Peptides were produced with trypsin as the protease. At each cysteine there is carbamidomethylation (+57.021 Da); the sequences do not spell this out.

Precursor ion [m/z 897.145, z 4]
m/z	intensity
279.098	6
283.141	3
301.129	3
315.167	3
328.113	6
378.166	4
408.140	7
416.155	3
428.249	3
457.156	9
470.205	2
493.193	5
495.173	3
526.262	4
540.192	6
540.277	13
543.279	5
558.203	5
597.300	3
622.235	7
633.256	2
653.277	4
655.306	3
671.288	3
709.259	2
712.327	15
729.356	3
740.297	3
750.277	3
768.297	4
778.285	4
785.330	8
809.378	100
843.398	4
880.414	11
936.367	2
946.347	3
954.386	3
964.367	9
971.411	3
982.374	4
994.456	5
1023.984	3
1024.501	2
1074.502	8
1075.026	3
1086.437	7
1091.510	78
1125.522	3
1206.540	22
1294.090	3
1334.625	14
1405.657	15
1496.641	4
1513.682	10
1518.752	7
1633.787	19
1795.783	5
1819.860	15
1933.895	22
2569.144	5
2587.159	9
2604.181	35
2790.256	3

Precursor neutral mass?
The value is 3584.551 Da, the product of (m/z − 1.00728) and 4.

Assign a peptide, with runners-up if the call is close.
- DVYDESSWPDDETLNWDIAKDPNAPGDTTYR (0.98)

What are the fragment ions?
* 279.098 = internal YD
* 283.141 = internal PNA
* 301.129 = internal NW
* 315.167 = internal AKD
* 328.113 = internal PDD
* 378.166 = b3
* 408.140 = internal YDE
* 416.155 = internal NWD
* 428.249 = internal DIAK
* 457.156 = internal PDDE
* 493.193 = b4
* 495.173 = internal YDES
* 540.277 = y4
* 558.203 = internal PDDET
* 622.235 = b5
* 655.306 = y5
* 671.288 = internal PDDETL
* 709.259 = b6
* 712.327 = y6
* 778.285 = b7-H2O
* 809.378 = y7
* 880.414 = y8
* 954.386 = a8
* 964.367 = b8-H2O
* 982.374 = b8
* 994.456 = y9
* 1023.984 = y18 2+
* 1091.510 = y10
* 1206.540 = y11
* 1294.090 = y23-NH3 2+
* 1334.625 = y12
* 1405.657 = y13
* 1518.752 = y14
* 1633.787 = y15
* 1819.860 = y16
* 1933.895 = y17
* 2587.159 = y23-NH3
* 2604.181 = y23
* 2790.256 = y24

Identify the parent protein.
NAD-dependent epimerase/dehydratase domain-containing protein (SMACR_07303, A0A8S8ZPY3), residues 151 to 181.

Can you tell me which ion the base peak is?
The m/z 809.378 peak is y7, meaning the last 7 residues (PGDTTYR), charge 1+.

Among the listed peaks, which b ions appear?
b3, b4, b5, b6 and b8.